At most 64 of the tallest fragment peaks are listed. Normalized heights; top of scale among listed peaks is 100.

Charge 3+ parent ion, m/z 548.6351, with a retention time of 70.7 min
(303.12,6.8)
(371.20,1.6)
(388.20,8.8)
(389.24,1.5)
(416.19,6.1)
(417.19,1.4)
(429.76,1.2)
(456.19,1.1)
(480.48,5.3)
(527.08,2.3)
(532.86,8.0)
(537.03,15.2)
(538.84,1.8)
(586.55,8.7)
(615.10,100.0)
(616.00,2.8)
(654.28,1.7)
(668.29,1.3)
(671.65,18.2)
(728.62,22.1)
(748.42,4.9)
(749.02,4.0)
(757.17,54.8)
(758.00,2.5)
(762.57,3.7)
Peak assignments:
* 537.03 = y10++
* 586.55 = y11++
* 728.62 = y14++
* 757.17 = y15++
* 388.20 = a4+
* 615.10 = y12++ or b13++
* 671.65 = y13++ or b14++
Possible peptides:
- MGNIGVLTGAQGEIRK [confident]
Chemical formula: C69H122N22O22S
Calculated mass: 1642.8825 Da
Share of listed intensity explained: 80%
Protein: Peroxidase (KIW84_014612, A0A9D5GZU2)
Position in protein: 310-325
Observed mass: 1642.883 Da
Stretches of unproven order: N3-G5, L7-K16

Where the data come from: Species sampled: Lathyrus oleraceus. Roots ground frozen, phenol extraction with methanol/ammonium acetate precipitation, TCEP/iodoacetamide, trypsin digestion, C18 stage-tip cleanup; label-free nanoLC (PepMap C18) DDA on LTQ-Orbitrap XL. The peptides result from digestion with trypsin. Fragmentation used: CID. Expect fragment mass errors of up to 0.5 m/z.